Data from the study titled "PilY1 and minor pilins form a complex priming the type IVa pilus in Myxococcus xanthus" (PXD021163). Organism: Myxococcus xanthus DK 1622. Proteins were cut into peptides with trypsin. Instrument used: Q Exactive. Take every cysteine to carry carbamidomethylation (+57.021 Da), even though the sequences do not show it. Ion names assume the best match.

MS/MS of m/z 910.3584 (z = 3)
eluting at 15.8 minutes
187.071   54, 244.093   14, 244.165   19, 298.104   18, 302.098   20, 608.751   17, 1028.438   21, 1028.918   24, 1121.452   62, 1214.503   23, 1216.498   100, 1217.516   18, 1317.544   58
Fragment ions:
y2 +PK	244.165
y12	1216.498
y12²⁺	608.751
y13 +T	1317.544
y23²⁺	1121.452
y25²⁺ +GE	1214.503
b3 +DGE	302.098
GE internal	187.071
GEG internal	244.093
Peptide: DGEGEGEGEESAGHATPAGDDDEGESPK (prob. 60%)
Neutral mass: 2728.053 Da